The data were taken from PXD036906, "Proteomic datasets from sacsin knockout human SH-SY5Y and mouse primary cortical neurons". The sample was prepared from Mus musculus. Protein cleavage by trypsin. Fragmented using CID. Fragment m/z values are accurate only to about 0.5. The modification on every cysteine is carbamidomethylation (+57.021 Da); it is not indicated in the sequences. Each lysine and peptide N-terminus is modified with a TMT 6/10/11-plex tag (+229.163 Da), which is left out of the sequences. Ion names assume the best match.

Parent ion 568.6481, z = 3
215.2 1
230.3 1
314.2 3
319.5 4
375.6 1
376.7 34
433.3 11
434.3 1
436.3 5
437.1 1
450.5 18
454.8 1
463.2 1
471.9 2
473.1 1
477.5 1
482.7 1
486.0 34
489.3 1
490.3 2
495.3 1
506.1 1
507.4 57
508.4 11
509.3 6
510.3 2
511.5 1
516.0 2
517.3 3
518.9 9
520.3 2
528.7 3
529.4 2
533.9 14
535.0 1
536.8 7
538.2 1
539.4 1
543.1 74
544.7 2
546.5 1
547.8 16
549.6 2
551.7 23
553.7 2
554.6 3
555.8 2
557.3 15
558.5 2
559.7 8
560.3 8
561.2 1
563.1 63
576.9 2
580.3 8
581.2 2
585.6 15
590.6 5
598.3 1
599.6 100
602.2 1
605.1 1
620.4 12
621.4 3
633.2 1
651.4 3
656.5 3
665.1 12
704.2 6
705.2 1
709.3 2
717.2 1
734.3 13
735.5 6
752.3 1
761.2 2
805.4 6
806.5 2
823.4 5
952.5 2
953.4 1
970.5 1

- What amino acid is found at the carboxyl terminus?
  Lysine [K].

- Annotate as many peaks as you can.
  507.4 y2 | 620.4 y3 | 805.4 y5 | 509.3 b3 | 376.7 b5^2 | 450.5 b6^2 | 486.0 b7^2 | 543.1 b8^2 | 599.6 b9^2 | 665.1 b10^2 | 533.9 b8-H2O^2 | 734.3 y4 or b5-H2O | 508.4 y2+i | 510.3 b3+i | 621.4 y3+i | 806.5 y5+i

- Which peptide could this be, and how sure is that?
  AAHQDFANIMK
Est. probability: 99%

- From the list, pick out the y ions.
  y2, y3 and y5.

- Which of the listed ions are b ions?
  b3, b5, b6, b7, b8, b9 and b10.

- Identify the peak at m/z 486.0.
  The ion b7^2 gives the peak at m/z 486.0; it corresponds to the first 7 residues (AAHQDFA), charge 2+.

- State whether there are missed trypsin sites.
  It has none.